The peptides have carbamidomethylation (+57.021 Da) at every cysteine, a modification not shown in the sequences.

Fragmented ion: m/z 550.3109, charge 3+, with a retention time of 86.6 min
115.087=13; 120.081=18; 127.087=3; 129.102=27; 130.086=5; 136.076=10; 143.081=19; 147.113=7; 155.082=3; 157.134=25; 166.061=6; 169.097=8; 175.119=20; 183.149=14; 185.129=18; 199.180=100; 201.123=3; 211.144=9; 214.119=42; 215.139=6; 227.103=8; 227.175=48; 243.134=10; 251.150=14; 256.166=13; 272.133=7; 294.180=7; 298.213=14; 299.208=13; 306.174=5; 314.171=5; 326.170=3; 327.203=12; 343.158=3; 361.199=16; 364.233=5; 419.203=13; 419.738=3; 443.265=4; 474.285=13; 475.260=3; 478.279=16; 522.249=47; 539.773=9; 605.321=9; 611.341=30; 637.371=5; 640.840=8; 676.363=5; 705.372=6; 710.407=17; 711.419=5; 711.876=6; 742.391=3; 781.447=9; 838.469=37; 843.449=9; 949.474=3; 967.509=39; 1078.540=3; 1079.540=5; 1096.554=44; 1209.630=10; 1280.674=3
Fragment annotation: a2 at 199.180 | b2 at 227.175 | y9 at 1096.554 | AAA internal at 214.119 | y8 at 967.509 | y7 at 838.469 | y4 at 611.341 | LA-CO internal at 157.134 | y1 at 175.119 | AA internal at 143.081 | LA internal at 185.129 | y5 at 710.407 | y2 at 361.199 | HL internal at 251.150 | b3 at 298.213 | y3 at 474.285 | LAA internal at 256.166 | AA-CO internal at 115.087 | LAAA internal at 327.203 | y10 at 1209.630 | IE internal at 243.134 | y6 at 781.447 | y10^2 at 605.321 | y9-H2O^2 at 539.773 | y11^2 at 640.840 | IE-CO internal at 215.139 | y13^2 at 711.876 | y4^2 at 306.174 | y12^2 at 676.363 | AIE internal at 314.171 | y9-H2O at 1078.540 | y7^2 at 419.738 | y11 at 1280.674
Best candidate: LLAAAIEEGAVHLWR (confidence 0.99)
Mods: none; Elemental formula: C76H121N21O20; Monoisotopic mass: 1647.9097 Da; Share of listed intensity explained: 69%; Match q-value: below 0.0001; Neutral mass: 1647.911 Da; Stretches of unproven order: none

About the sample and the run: The sample analysed here came from Myxococcus xanthus DK 1622. Recorded for this sample: strain: DK1622 derivative. The protein sample was treated with trypsin for digestion. Recorded on Q Exactive.